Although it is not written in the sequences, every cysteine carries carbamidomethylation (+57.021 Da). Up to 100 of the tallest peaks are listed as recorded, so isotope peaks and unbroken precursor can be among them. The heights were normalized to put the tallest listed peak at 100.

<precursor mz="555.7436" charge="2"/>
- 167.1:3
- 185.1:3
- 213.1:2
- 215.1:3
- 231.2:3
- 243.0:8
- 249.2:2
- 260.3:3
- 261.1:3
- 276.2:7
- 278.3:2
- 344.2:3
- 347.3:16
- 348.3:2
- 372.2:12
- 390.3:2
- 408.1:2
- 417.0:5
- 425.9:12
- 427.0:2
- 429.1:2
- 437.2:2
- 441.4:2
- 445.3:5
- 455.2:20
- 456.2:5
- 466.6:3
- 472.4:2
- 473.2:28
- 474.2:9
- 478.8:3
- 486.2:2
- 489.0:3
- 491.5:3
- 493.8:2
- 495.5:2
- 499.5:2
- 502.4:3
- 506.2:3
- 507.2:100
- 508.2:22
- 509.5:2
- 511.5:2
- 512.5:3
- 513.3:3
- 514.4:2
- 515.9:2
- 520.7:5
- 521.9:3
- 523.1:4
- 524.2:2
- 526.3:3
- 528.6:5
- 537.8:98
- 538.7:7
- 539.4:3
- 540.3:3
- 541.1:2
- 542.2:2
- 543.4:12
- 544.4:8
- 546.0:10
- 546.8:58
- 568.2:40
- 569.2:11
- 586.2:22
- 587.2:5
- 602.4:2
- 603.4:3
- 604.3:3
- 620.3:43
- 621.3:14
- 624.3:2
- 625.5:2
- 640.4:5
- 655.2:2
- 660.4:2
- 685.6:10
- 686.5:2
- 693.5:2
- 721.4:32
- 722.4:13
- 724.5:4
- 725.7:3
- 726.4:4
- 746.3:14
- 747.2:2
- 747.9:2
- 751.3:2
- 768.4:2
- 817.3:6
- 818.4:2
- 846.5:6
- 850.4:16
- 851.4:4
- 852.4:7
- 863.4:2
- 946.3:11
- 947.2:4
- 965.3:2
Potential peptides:
- EMETLCAEK, confident
Modifications: only the fixed ones
Elemental formula: C44H75N11O18S2
Calculated mass: 1109.4733 Da
Precursor mass error: -0.6 ppm
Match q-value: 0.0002
Measured neutral mass: 1109.473 Da
Order not shown by the fragments: E1-M2, E8-K9
Annotated peaks:
276.2 → y2
347.3 → y3
507.2 → y4
620.3 → y5
721.4 → y6
850.4 → y7
425.9 → y7++
261.1 → b2
604.3 → b5
243.0 → b2-H2O
372.2 → b3-H2O
473.2 → b4-H2O
586.2 → b5-H2O
746.3 → b6-H2O
817.3 → b7-H2O
946.3 → b8-H2O
546.8 → precursor-H2O++
474.2 → b4-H2O isotope
508.2 → y4 isotope
587.2 → b5-H2O isotope
621.3 → y5 isotope
722.4 → y6 isotope
747.2 → b6-H2O isotope
818.4 → b7-H2O isotope
851.4 → y7 isotope
947.2 → b8-H2O isotope

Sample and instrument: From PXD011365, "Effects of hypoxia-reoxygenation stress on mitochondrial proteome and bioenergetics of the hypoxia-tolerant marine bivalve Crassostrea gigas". Sample: Magallana gigas. The peptides come from proteins digested with trypsin. MS2 resolution: low (0.5 m/z tolerance).